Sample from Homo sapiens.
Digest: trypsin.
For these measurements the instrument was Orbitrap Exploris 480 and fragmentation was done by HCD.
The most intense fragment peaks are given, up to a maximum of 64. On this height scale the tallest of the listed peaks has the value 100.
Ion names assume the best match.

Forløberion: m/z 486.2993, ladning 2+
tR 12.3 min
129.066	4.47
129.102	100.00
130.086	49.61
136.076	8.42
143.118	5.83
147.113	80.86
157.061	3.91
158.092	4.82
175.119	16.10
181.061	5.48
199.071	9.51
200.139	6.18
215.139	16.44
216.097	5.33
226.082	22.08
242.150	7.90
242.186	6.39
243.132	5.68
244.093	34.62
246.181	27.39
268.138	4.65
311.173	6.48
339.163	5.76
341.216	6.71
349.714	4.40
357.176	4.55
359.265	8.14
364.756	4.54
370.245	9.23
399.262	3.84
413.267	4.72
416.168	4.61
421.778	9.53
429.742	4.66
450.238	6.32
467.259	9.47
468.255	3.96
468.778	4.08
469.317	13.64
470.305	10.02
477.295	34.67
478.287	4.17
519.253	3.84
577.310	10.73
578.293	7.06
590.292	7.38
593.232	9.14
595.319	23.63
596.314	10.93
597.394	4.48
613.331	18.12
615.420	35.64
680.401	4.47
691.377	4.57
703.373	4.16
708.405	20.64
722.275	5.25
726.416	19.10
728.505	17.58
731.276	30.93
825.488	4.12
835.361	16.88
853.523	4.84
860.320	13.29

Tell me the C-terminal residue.
That is lysine (K).

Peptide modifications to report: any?
No reportable modification.

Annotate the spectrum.
y(1)-H2O (129.102) | y(1)-NH3 (130.086) | y(1) (147.113) | a(2) (216.097) | b(2)-H2O (226.082) | internal-QI (242.150) | internal-IK (242.186) | b(2) (244.093) | y(2) (246.181) | b(3)-H2O (339.163) | internal-QIV (341.216) | b(3) (357.176) | y(3) (359.265) | y(6) 2+ (364.756) | internal-IKQ (370.245) | y(7)-NH3 2+ (413.267) | y(7) 2+ (421.778) | b(4)-H2O (467.259) | y(4)-H2O (469.317) | precursor-H2O 2+ (477.295) | b(5)-H2O (595.319) | b(5) (613.331) | y(5) (615.420) | b(6)-H2O (708.405) | b(6) (726.416) | y(6) (728.505) | b(7) (825.488)

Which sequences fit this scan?
ENIKQIVK
ID confidence: high, 99%